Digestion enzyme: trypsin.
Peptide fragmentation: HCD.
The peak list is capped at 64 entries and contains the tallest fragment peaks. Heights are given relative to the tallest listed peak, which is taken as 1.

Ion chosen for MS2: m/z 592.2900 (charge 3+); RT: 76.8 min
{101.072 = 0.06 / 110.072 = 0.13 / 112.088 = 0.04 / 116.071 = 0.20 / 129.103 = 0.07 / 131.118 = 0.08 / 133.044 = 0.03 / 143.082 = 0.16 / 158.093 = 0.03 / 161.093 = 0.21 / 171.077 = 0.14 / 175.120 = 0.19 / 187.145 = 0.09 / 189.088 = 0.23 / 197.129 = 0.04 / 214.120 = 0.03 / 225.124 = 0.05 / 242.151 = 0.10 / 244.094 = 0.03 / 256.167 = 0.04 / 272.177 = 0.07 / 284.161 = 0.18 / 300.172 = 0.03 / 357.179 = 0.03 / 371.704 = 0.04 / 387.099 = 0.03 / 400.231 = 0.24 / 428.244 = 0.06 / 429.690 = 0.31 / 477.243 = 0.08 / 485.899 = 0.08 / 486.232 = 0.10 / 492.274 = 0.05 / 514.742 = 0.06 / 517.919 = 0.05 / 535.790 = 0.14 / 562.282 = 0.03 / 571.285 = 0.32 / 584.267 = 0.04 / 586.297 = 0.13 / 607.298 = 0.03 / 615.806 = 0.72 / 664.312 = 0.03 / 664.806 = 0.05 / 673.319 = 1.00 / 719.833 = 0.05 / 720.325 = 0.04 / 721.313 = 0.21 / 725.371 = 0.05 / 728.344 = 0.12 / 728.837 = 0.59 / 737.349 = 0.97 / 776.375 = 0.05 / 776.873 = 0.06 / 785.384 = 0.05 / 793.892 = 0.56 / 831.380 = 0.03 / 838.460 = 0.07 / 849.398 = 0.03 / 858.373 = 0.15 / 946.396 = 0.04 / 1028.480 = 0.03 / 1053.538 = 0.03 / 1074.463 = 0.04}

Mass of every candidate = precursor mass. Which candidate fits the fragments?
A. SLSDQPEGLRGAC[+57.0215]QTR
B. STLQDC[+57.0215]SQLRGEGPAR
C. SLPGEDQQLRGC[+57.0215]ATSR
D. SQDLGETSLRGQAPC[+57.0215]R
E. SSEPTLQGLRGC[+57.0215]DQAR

Answer B: STLQDC[+57.0215]SQLRGEGPAR. Matching the b and y ions to the spectrum gives 1 for A, 12 for B, 1 for C, 1 for D and 1 for E.

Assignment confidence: high, 99%
Annotation: 175.120 is y1, 400.231 is y4, 586.297 is y6, 371.704 is y7++, 428.244 is y8++, 492.274 is y9++, 535.790 is y10++, 615.806 is y11++, 673.319 is y12++, 737.349 is y13++, 793.892 is y14++, 189.088 is b2, 158.093 is y1-NH3, 725.371 is y7-NH3, 838.460 is y8-NH3, 1053.538 is y10-NH3, 607.298 is y11-NH3++, 664.312 is y12-H2O++, 664.806 is y12-NH3++, 728.344 is y13-H2O++, 728.837 is y13-NH3++, 785.384 is y14-NH3++, 171.077 is b2-H2O, 284.161 is b3-H2O, 161.093 is a2, 242.151 is LQ internal, 244.094 is QD internal, 357.179 is LQD internal, 101.072 is immonium Q, 112.088 is immonium R-NH3, 133.044 is immonium C(cam)